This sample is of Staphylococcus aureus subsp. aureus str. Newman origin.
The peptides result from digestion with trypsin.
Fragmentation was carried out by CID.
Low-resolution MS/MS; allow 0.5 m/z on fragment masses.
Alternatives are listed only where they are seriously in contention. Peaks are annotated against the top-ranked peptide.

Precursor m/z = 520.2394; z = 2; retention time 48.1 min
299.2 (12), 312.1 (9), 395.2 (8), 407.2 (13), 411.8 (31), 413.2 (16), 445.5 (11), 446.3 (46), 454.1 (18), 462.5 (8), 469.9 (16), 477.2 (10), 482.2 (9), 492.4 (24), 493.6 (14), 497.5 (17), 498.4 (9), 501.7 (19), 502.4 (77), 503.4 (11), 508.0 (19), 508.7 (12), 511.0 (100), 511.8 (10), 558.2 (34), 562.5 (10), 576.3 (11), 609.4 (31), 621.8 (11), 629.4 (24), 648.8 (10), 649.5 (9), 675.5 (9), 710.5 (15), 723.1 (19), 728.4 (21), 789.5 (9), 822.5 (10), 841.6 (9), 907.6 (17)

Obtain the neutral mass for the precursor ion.
It is 1038.464 Da, since (m/z − 1.00728) × 2 gives that value.

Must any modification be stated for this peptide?
Yes, this peptide has a heavy SILAC label on R8.

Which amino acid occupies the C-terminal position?
R = arginine.

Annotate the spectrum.
299.2 y(2) +NR[+10.0083], 446.3 y(3) +F, 609.4 y(4) +Y, 710.5 y(5) +T, 312.1 b(3)-H2O, 413.2 b(4)-H2O, 576.3 b(5)-H2O, 511.0 precursor-H2O^2

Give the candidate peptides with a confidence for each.
EAETYFNR[+10.0083] [0.99]

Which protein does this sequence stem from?
Uncharacterized protein (NWMN_1739, A0A0H3KDJ8), residues 138 to 145.

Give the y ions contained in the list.
y2, y3, y4 and y5.

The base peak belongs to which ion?
That peak, m/z 511.0, is precursor-H2O^2: the whole peptide after loss of water.

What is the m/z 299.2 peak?
The m/z 299.2 peak is y(2), meaning the last 2 residues (NR), charge 1+.